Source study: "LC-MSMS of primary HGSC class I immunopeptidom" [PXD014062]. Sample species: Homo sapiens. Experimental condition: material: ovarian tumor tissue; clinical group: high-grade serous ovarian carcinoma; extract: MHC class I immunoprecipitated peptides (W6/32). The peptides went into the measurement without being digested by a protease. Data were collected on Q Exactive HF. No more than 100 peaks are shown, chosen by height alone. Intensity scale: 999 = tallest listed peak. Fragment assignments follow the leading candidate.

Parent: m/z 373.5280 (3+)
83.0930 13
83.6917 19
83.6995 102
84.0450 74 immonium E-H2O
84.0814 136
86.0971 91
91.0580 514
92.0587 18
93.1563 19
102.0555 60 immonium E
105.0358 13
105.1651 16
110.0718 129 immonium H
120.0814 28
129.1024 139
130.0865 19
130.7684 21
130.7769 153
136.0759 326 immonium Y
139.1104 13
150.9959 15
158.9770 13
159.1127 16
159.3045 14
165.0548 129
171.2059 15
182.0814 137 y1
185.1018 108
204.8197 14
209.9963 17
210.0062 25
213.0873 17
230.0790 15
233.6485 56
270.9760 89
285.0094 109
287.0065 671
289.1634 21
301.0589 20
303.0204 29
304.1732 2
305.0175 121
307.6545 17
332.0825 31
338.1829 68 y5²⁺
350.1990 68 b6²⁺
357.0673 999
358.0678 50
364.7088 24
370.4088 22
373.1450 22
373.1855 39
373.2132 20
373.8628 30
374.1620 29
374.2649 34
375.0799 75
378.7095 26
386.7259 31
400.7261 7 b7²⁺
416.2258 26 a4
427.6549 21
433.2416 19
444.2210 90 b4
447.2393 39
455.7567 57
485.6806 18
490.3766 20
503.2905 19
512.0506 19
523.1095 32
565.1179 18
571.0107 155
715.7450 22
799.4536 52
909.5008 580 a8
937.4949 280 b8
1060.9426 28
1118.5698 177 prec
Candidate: SRAEVRTHY
Confidence: 90%
Alternatives: none
Modified residues: none
Theoretical neutral mass: 1117.5629 Da
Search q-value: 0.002
Measured neutral mass: 1117.562 Da
Residues the ladder does not order: S1-E4, V5-R6